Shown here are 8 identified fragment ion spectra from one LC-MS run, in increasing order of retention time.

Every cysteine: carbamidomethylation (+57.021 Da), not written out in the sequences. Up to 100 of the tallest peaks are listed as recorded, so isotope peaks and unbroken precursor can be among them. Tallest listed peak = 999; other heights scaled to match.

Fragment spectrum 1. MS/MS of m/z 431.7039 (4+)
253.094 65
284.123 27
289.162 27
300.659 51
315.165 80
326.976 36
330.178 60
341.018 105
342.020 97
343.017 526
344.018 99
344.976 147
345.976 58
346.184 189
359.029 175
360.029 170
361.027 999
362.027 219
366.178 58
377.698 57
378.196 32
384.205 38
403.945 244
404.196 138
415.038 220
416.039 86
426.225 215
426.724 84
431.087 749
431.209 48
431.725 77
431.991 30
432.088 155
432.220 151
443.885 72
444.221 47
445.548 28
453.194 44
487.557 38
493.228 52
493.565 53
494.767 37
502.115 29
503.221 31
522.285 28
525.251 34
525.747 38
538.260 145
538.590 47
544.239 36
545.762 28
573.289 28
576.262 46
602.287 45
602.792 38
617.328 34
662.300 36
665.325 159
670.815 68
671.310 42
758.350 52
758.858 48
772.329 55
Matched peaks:
- 289.16: y2
- 346.18: y3
- 384.21: b3
- 404.20: y7-H2O 2+
- 493.23: y12 3+
- 493.57: y12 3+ iso1
- 525.25: y9-H2O 2+
- 525.75: y9-NH3 2+
- 544.24: b4
- 576.26: b9 2+
- 662.30: y11-NH3 2+
- 670.82: y11 2+
- 671.31: y11 2+ iso1
Best hit: FVHCIQNHDQVGNR
Match probability: 0.90
Lower-ranked matches: none found

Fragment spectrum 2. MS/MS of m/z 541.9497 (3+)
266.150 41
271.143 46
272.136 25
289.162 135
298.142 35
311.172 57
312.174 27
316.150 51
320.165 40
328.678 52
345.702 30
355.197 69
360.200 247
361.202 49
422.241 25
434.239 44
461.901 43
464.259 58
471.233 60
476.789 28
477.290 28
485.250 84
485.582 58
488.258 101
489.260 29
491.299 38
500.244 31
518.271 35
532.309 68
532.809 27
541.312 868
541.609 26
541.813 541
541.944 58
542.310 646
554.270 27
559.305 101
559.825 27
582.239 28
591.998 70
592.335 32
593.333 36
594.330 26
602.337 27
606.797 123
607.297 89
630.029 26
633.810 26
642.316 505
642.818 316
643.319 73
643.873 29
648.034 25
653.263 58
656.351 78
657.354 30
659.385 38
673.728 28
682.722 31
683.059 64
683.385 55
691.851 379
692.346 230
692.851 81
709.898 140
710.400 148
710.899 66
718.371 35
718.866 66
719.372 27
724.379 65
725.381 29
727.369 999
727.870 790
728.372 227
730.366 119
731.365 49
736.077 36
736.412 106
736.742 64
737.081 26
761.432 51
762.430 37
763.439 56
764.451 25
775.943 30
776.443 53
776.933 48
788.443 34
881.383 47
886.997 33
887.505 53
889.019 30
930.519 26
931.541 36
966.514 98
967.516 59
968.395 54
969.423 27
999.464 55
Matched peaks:
- 464.26: y4
- 485.25: y14 3+
- 485.58: y14 3+ iso1
- 500.24: y9 2+
- 518.27: y15 3+
- 606.80: y11 2+
- 607.30: y11 2+ iso1
- 633.81: y12-NH3 2+
- 642.32: y12 2+
- 642.82: y12 2+ iso1
- 643.32: y12 2+ iso2
- 691.85: y13 2+
- 718.37: y14-H2O 2+
- 718.87: y14-NH3 2+
- 719.37: y14-NH3 2+ iso1
- 727.37: y14 2+
- 727.87: y14 2+ iso1
- 728.37: y14 2+ iso2
- 730.37: y6
- 731.37: y6 iso1
- 761.43: b9-H2O
- 762.43: b9-H2O iso1
- 999.46: y9
Best hit: AVAVAGRPGDHEAAFR
Match probability: 0.90
Lower-ranked matches: none found

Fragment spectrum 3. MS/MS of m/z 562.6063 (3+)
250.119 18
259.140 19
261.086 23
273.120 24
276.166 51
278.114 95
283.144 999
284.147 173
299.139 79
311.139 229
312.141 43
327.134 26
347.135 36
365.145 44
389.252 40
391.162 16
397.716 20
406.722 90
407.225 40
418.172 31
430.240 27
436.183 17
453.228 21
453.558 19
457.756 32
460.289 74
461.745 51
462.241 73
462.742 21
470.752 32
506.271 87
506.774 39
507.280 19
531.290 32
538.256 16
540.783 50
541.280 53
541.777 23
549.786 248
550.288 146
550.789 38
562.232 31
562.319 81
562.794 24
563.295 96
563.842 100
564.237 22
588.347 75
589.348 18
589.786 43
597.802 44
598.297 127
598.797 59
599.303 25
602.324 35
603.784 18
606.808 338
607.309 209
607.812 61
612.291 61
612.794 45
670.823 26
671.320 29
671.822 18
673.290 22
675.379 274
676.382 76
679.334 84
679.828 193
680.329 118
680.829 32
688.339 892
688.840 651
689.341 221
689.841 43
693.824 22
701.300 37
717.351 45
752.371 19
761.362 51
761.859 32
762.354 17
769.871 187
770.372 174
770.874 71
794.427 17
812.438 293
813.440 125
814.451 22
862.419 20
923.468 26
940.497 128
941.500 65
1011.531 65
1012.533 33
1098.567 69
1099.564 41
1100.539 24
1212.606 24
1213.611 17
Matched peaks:
- 250.12: YN-CO internal
- 259.14: y2-NH3
- 273.12: NSA internal
- 276.17: y2
- 278.11: YN internal
- 283.14: a2
- 284.15: a2 iso1
- 299.14: YY-CO internal
- 311.14: b2
- 312.14: b2 iso1
- 327.13: YY internal
- 347.14: YNS-H2O internal
- 365.15: YNS internal
- 389.25: y3
- 397.72: y7-H2O 2+
- 406.72: y7 2+
- 407.23: y7 2+ iso1
- 436.18: YNSA internal
- 460.29: y4
- 461.75: y8-H2O 2+
- 462.24: y8-NH3 2+
- 462.74: y8-NH3 2+ iso1
- 470.75: y8 2+
- 506.27: y9 2+
- 506.77: y9 2+ iso1
- 507.28: y9 2+ iso2
- 540.78: y10-H2O 2+
- 549.79: y10 2+
- 550.29: y10 2+ iso1
- 550.79: y10 2+ iso2
- 588.35: y5
- 589.35: y5 iso1
- 597.80: y11-H2O 2+
- 598.30: y11-NH3 2+
- 598.80: y11-NH3 2+ iso1
- 599.30: y11-NH3 2+ iso2
- 606.81: y11 2+
- 607.31: y11 2+ iso1
- 607.81: y11 2+ iso2
- 675.38: y6
- 676.38: y6 iso1
- 679.33: y12-H2O 2+
- 679.83: y12-NH3 2+
- 680.33: y12-NH3 2+ iso1
- 680.83: y12-NH3 2+ iso2
- 688.34: y12 2+
- 688.84: y12 2+ iso1
- 689.34: y12 2+ iso2
- 689.84: y12 2+ iso3
- 761.36: y13-NH3 2+
- 761.86: y13-NH3 2+ iso1
- 762.35: y13-NH3 2+ iso2
- 769.87: y13 2+
- 770.37: y13 2+ iso1
- 770.87: y13 2+ iso2
- 794.43: y7-H2O
- 812.44: y7
- 813.44: y7 iso1
- 814.45: y7 iso2
- 923.47: y8-NH3
- 940.50: y8
- 941.50: y8 iso1
- 1011.53: y9
- 1012.53: y9 iso1
- 1098.57: y10
- 1099.56: y10 iso1
- 1212.61: y11
- 1213.61: y11 iso1
Best hit: FYYNSAQHSQALTR
Match probability: 0.99
Lower-ranked matches: none found

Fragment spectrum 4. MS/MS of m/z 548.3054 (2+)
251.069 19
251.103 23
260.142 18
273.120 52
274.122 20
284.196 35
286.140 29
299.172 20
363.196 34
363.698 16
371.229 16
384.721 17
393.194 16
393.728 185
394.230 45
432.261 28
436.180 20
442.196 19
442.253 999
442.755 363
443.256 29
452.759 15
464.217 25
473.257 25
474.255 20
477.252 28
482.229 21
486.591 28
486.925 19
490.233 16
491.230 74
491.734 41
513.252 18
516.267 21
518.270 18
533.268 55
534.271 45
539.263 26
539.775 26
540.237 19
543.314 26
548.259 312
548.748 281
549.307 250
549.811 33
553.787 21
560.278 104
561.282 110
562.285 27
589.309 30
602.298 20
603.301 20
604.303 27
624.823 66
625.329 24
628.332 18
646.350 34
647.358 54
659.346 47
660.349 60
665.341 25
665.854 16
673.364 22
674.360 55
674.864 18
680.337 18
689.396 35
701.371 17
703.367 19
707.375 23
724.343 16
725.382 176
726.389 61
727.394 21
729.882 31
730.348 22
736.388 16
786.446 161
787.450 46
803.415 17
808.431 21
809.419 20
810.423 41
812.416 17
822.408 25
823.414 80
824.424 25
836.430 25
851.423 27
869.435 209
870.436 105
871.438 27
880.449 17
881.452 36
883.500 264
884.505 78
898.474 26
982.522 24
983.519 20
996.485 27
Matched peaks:
- 284.20: b3
- 363.20: y7 2+
- 363.70: y7 2+ iso1
- 371.23: b4
- 628.33: y6
- 707.38: y7-H2O
- 725.38: y7
- 726.39: y7 iso1
- 727.39: y7 iso2
- 812.42: y8
- 851.42: y9-H2O
- 869.44: y9
- 870.44: y9 iso1
- 871.44: y9 iso2
- 982.52: y10
- 983.52: y10 iso1
Best hit: LLGSPGPETPK
Match probability: 0.90
Lower-ranked matches: none found

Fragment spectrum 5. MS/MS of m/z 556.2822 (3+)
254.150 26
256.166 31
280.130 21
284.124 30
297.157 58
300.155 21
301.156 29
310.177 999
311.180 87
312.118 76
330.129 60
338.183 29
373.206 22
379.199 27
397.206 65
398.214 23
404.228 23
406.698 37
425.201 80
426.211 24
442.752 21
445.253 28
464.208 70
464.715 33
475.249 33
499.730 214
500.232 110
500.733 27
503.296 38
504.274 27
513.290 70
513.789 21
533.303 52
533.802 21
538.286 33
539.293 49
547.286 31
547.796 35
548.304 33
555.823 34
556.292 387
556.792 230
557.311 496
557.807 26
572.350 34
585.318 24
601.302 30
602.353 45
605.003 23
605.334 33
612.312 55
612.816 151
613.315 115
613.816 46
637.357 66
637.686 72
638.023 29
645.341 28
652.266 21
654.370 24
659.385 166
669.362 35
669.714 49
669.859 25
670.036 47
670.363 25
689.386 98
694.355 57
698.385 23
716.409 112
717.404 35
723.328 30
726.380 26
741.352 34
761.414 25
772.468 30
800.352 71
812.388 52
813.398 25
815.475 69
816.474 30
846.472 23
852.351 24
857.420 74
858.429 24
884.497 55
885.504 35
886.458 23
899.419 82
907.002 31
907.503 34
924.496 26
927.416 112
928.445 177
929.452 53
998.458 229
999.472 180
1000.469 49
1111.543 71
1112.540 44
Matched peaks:
- 300.16: IAD internal
- 312.12: b3-H2O
- 330.13: b3
- 406.70: y7 2+
- 425.20: b4-H2O
- 464.21: y8 2+
- 475.25: y4
- 499.73: y9 2+
- 500.23: y9 2+ iso1
- 500.73: y9 2+ iso2
- 538.29: b5-H2O
- 612.31: y5
- 612.82: y11 2+
- 613.32: y11 2+ iso1
- 613.82: y11 2+ iso2
- 669.36: y12 2+
- 669.86: y12 2+ iso1
- 670.36: y12 2+ iso2
- 741.35: y6
- 812.39: y7
- 813.40: y7 iso1
- 927.42: y8
- 998.46: y9
- 1111.54: y10
- 1112.54: y10 iso1
Best hit: EAEIIIADAEHQAEK
Match probability: 0.99
Lower-ranked matches: none found

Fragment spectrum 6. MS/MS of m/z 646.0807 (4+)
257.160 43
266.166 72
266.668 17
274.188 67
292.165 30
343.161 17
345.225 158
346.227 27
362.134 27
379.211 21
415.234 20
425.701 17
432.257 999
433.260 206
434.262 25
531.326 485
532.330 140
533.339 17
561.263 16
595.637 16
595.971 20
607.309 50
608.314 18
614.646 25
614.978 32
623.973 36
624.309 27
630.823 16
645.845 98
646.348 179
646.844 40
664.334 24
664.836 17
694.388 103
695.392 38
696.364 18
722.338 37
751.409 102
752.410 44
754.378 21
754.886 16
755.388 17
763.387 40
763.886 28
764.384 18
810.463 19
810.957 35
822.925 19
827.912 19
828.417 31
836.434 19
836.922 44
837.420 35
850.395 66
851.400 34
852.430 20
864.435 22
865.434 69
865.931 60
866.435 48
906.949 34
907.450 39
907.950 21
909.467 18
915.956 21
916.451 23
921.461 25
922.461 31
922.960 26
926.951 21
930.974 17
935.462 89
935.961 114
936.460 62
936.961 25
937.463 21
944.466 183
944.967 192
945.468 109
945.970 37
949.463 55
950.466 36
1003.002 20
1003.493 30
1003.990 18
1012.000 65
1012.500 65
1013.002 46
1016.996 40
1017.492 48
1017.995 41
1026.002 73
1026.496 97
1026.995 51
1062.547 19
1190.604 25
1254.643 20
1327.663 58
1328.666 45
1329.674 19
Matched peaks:
- 257.16: y2-NH3
- 266.17: y5 2+
- 266.67: y5 2+ iso1
- 274.19: y2
- 292.17: YK internal
- 343.16: VDQ internal
- 345.23: y3
- 346.23: y3 iso1
- 362.13: b3-H2O
- 379.21: IQH internal
- 415.23: y4-NH3
- 425.70: b7 2+
- 432.26: y4
- 433.26: y4 iso1
- 434.26: y4 iso2
- 531.33: y5
- 532.33: y5 iso1
- 561.26: PTFGTG internal
- 607.31: b5
- 608.31: b5 iso1
- 664.33: b11 2+
- 664.84: b11 2+ iso1
- 694.39: y6
- 695.39: y6 iso1
- 696.36: y13 2+
- 722.34: b6
- 751.41: y7
- 752.41: y7 iso1
- 754.38: b13-H2O 2+
- 754.89: b13-H2O 2+ iso1
- 755.39: b13-H2O 2+ iso2
- 763.39: b13 2+
- 763.89: b13 2+ iso1
- 764.38: b13 2+ iso2
- 827.91: b14-H2O 2+
- 828.42: b14-H2O 2+ iso1
- 836.92: b14 2+
- 837.42: b14 2+ iso1
- 850.40: b7
- 851.40: b7 iso1
- 865.43: b15 2+
- 865.93: b15 2+ iso1
- 866.44: b15 2+ iso2
- 906.95: b16-H2O 2+
- 907.45: b16-H2O 2+ iso1
- 907.95: b16-H2O 2+ iso2
- 915.96: b16 2+
- 916.45: b16 2+ iso1
- 935.46: b17-H2O 2+
- 935.96: b17-NH3 2+
- 936.46: b17-NH3 2+ iso1
- 936.96: b17-NH3 2+ iso2
- 937.46: b17-NH3 2+ iso3
- 944.47: b17 2+
- 944.97: b17 2+ iso1
- 945.47: b17 2+ iso2
- 945.97: b17 2+ iso3
- 949.46: b8
- 950.47: b8 iso1
- 1017.00: b18-H2O 2+
- 1017.49: b18-H2O 2+ iso1
- 1018.00: b18-H2O 2+ iso2
- 1026.00: b18 2+
- 1026.50: b18 2+ iso1
- 1027.00: b18 2+ iso2
- 1062.55: b9
- 1190.60: b10
- 1254.64: y12
- 1327.66: b11
- 1328.67: b11 iso1
- 1329.67: b11 iso2
Best hit: DTYKVDQVIQHPTFGTGYVSAVR
Match probability: 0.99
Lower-ranked matches: none found

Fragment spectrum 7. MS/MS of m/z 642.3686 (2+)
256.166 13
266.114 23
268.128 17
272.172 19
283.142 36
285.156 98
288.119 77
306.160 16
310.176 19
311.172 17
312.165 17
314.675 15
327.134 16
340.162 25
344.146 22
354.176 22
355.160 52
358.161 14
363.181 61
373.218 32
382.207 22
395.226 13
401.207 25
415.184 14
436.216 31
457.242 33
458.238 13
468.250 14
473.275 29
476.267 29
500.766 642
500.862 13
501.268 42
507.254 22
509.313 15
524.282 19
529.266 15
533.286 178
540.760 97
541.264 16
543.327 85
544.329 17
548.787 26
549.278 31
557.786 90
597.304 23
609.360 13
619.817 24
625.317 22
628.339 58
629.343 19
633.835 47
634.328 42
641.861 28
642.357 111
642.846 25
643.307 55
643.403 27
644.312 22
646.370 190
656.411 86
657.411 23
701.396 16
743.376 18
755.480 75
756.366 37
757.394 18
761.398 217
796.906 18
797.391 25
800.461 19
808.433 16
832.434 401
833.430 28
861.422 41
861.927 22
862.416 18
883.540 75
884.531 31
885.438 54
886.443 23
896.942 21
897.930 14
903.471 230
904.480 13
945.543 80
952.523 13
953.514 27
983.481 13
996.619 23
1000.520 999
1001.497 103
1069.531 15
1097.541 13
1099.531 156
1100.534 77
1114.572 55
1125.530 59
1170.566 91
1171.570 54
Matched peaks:
- 272.17: y2
- 288.12: b3
- 373.22: y3
- 401.21: b4
- 501.27: a5
- 529.27: b5
- 543.33: y5
- 544.33: y5 iso1
- 628.34: b6
- 629.34: b6 iso1
- 656.41: y6
- 657.41: y6 iso1
- 755.48: y7
- 883.54: y8
- 996.62: y9
Best hit: SAELQVLGLTPR
Match probability: 0.90
Lower-ranked matches: none found
Probable second peptide in the scan: GLNPAADLGLGMR, 2+, precursor 642.84. Ions: b3 285.16, y2 306.16, y3 363.18, b4 382.21, y4 476.27, b6 524.28, y5 533.29, y6 646.37, y7 761.40, y8 832.43, y9 903.47, y11 1114.57

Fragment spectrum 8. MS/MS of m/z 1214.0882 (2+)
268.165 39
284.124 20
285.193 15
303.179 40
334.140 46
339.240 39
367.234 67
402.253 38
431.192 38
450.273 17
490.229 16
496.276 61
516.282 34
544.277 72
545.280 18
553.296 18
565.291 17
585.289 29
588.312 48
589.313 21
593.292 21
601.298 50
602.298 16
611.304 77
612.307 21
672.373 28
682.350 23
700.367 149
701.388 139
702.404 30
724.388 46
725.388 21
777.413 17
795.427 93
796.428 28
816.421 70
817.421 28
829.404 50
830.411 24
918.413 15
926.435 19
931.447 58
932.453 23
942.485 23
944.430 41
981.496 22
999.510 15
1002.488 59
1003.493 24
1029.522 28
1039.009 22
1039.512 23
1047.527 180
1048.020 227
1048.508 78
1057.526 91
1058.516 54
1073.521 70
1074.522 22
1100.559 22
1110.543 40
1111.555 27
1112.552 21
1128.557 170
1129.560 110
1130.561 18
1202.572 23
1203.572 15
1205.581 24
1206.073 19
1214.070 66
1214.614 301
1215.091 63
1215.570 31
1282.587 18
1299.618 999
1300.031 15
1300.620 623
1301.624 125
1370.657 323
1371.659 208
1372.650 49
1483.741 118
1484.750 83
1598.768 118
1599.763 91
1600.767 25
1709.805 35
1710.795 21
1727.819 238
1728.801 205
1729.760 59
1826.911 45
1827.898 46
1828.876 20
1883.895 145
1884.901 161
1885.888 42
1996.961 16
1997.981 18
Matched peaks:
- 268.17: PIG internal
- 284.12: GEP internal
- 303.18: y2
- 334.14: b3
- 367.23: PIGV internal
- 402.25: y3
- 431.19: b4
- 496.28: PIGVE internal
- 516.28: a5
- 544.28: b5
- 545.28: b5 iso1
- 588.31: y5
- 589.31: y5 iso1
- 601.30: b6
- 602.30: b6 iso1
- 611.30: PIGVED internal
- 612.31: PIGVED internal iso1
- 672.37: a7
- 682.35: b7-H2O
- 700.37: b7
- 701.39: y6
- 816.42: y7
- 817.42: y7 iso1
- 829.40: b8
- 830.41: b8 iso1
- 926.44: b9-H2O
- 931.45: y8
- 932.45: y8 iso1
- 944.43: b9
- 1002.49: y9
- 1003.49: y9 iso1
- 1029.52: a10
- 1039.01: y20-NH3 2+
- 1039.51: y20-NH3 2+ iso1
- 1047.53: y20 2+
- 1048.02: y20 2+ iso1
- 1057.53: b10
- 1073.52: y10
- 1074.52: y10 iso1
- 1100.56: a11
- 1110.54: b11-H2O
- 1111.56: b11-H2O iso1
- 1112.55: b11-H2O iso2
- 1128.56: b11
- 1129.56: b11 iso1
- 1130.56: b11 iso2
- 1202.57: y11
- 1203.57: y11 iso1
- 1205.58: p-NH3 2+
- 1206.07: p-NH3 2+ iso1
- 1282.59: y12-NH3
- 1299.62: y12
- 1300.62: y12 iso1
- 1301.62: y12 iso2
- 1370.66: y13
- 1371.66: y13 iso1
- 1372.65: y13 iso2
- 1483.74: y14
- 1484.75: y14 iso1
- 1598.77: y15
- 1599.76: y15 iso1
- 1600.77: y15 iso2
- 1709.81: y16-H2O
- 1710.80: y16-H2O iso1
- 1727.82: y16
- 1883.90: y18
- 1884.90: y18 iso1
- 1996.96: y19
Best hit: FGEPIGVEDLAPEAADDLGEVQR
Match probability: 0.99
Lower-ranked matches: none found

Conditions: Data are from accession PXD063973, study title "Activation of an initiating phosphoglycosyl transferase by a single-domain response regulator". The sample material stems from Myxococcus xanthus DK 1622. The study asks how the phosphorylated single-domain response regulator EpsW activates exopolysaccharide biosynthesis in Myxococcus xanthus. It compares whole-cell proteomes of an epsW deletion mutant and wild type, and uses MiniTurbo proximity labelling (mTurbo-EpsW versus an sfGFP-mTurbo control) in wild type, difE and difD difG mutant backgrounds to find EpsW interaction partners. Cells grown exponentially in 1% CTT broth; whole-cell SLS lysis, trypsin digest and DIA, or biotin labelling, streptavidin pull-down and on-bead digest with DDA; nanoLC C18, Orbitrap Exploris 480, HCD. Conditions of this sample: strain: DK1622 background; material: cells. The sample was digested using trypsin. Instrument: Orbitrap Exploris 480; fragmentation: HCD.